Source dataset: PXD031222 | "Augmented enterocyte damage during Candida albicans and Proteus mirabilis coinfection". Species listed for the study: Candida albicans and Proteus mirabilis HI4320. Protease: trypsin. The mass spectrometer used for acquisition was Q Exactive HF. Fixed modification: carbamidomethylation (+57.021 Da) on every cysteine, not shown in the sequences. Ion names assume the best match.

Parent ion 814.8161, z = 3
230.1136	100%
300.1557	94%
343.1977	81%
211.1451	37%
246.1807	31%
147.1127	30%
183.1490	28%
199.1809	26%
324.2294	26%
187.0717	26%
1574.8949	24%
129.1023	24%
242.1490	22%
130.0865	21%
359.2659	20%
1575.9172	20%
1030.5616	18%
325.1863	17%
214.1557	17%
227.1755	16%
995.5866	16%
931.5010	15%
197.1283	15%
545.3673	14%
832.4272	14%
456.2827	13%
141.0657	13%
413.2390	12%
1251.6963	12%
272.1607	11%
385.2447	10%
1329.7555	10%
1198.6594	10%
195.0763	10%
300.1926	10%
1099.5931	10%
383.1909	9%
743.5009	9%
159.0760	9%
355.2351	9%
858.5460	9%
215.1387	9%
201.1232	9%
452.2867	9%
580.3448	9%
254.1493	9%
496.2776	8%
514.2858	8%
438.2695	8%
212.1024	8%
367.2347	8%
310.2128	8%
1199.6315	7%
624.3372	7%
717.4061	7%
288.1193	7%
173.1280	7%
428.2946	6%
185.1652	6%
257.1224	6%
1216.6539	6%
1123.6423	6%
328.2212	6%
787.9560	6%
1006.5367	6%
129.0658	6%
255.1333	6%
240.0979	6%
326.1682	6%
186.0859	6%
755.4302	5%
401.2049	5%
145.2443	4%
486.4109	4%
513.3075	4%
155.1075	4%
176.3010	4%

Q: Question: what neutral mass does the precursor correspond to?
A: 2441.426 Da, calculated as (m/z − 1.00728) × 3.

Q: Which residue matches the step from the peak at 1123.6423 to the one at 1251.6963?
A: Observed 128.0540, residue mass 128.0586, matched to glutamine (Q).

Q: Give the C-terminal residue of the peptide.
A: K, lysine.

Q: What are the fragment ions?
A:
147.11	y1 +K
246.18	y2 +V
359.27	y3 +L
545.37	y5 +SV
743.50	y7 +VV
995.59	y9 +HD
1123.64	y10 +Q
1251.70	y11 +Q
787.96	y14++ +PLL
187.07	b2 +AD
300.16	b3 +L
413.24	b4 +L
514.29	b5 +T
755.43	b7 +QL
129.10	y1-H2O
130.09	y1-NH3
496.28	b5-H2O
624.34	b6-H2O
159.08	a2
272.16	a3
385.24	a4
300.19	internal SVL
310.21	internal LLT-H2O
324.23	internal LIP
325.19	internal LTQ-H2O
328.22	internal LLT
343.20	internal LTQ
355.24	internal QLI
401.20	internal DVVS
452.29	internal QLIP
456.28	internal LLTQ
580.34	internal PLLQQ
717.41	internal PLLQQH

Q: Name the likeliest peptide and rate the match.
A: ADLLTQLIPLLQQHDVVSVLVK
Certainty: high, 99%

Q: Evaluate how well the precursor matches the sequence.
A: +0.3 ppm, based on a calculated m/z of 814.8159.